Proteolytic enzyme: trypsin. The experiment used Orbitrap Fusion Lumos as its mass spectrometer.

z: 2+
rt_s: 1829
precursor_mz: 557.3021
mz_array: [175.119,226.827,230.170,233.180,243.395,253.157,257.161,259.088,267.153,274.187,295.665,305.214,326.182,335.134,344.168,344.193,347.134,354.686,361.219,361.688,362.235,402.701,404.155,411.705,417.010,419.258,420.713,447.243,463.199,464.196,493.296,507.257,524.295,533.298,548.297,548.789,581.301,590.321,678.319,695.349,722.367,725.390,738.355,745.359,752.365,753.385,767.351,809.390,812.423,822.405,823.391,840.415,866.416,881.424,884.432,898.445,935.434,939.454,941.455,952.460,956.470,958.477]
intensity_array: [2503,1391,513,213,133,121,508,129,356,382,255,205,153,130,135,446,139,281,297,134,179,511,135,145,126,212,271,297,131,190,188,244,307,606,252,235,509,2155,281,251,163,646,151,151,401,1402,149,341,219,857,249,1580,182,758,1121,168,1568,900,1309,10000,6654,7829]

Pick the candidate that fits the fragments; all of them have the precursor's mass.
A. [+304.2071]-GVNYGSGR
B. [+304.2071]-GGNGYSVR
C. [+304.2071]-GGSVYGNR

B - [+304.2071]-GGNGYSVR.

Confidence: 0.99
Annotated peaks: 175.119 -> y1; 274.187 -> y2; 361.219 -> y3; 581.301 -> y5; 695.349 -> y6; 752.365 -> y7; 362.235 -> b1; 419.258 -> b2; 533.298 -> b3; 590.321 -> b4; 753.385 -> b5; 840.415 -> b6; 257.161 -> y2-NH3; 344.193 -> y3-NH3; 507.257 -> y4-NH3; 678.319 -> y6-NH3; 822.405 -> b6-H2O; 823.391 -> b6-NH3; 725.390 -> a5; 812.423 -> a6; 548.297 -> precursor-H2O^2; 548.789 -> precursor-NH3^2; 335.134 -> int. NGY; 305.214 -> cleaved tag